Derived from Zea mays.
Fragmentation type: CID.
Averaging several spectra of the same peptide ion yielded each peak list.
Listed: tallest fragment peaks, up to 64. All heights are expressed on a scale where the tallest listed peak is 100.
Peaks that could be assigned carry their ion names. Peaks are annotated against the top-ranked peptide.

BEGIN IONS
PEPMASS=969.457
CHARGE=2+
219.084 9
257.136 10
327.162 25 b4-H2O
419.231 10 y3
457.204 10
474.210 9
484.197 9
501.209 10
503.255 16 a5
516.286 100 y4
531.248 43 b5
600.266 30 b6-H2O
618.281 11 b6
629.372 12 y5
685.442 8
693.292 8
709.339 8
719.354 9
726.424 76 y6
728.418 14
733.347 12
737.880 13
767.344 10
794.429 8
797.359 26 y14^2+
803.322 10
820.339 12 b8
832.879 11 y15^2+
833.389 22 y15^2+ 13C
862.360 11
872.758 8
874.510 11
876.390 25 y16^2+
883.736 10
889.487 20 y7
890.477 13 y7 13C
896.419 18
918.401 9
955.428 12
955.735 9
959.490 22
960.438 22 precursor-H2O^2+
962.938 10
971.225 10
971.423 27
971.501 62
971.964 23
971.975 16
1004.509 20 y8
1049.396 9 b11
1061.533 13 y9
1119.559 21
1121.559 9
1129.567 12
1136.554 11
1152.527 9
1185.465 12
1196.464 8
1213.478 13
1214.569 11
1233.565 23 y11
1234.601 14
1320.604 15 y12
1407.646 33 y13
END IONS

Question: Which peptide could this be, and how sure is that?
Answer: SVSAWSSDGGDYPLPMLR
Confidence in the match: 0.99

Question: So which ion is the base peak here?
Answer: At m/z 516.286 the ion is y4, which denotes the last 4 residues (PMLR), charge 1+.